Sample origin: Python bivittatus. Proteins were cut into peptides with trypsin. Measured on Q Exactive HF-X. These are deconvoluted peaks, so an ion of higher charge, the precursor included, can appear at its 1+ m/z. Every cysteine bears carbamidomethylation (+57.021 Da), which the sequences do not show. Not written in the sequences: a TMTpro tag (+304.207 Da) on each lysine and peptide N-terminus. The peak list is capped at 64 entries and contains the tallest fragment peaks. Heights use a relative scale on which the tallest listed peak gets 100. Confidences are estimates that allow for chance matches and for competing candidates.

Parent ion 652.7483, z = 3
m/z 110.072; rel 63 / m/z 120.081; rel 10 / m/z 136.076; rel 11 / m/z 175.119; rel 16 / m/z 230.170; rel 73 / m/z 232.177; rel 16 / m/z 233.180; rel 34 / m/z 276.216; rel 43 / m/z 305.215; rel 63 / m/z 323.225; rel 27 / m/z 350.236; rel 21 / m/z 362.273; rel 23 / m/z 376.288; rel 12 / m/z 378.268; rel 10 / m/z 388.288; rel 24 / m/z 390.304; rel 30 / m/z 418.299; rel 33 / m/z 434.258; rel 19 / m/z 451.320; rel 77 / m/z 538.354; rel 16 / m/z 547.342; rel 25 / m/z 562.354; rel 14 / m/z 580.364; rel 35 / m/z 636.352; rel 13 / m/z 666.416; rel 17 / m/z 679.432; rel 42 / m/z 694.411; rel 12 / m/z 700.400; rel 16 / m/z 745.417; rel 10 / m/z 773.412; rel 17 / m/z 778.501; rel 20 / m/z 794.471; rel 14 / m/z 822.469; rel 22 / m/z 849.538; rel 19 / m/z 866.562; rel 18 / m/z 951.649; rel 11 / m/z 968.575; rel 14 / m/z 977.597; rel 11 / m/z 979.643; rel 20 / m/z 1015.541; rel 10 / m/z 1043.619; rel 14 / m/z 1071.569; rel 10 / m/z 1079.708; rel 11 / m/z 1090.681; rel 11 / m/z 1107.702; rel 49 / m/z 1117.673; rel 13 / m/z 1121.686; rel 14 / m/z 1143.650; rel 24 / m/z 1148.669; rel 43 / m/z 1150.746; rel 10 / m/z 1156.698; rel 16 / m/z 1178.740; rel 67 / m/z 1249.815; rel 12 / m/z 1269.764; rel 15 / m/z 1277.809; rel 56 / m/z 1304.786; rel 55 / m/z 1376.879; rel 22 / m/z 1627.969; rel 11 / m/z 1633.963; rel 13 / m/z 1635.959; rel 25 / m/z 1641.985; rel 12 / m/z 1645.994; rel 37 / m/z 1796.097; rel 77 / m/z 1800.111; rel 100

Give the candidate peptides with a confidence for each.
EKLQAVVEK (high)

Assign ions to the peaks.
m/z 451.320: y1
m/z 1178.740: b5
m/z 305.215: cleaved tag
m/z 1277.809: b6
m/z 1107.702: b4
m/z 679.432: y3
m/z 580.364: y2
m/z 1376.879: b7
m/z 778.501: y4
m/z 979.643: b3
m/z 849.538: y5
m/z 434.258: b1
m/z 866.562: b2
m/z 562.354: y2-H2O
m/z 1249.815: a6
m/z 951.649: a3
m/z 1079.708: a4
m/z 977.597: y6
m/z 1090.681: y7
m/z 1150.746: a5

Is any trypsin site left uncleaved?
It contains 1, located after K2.

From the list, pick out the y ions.
y1, y2, y3, y4, y5, y6 and y7.

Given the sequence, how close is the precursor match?
Since the calculated m/z is 652.7485, the error works out to -0.3 ppm.

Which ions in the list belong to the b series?
b1, b2, b3, b4, b5, b6 and b7.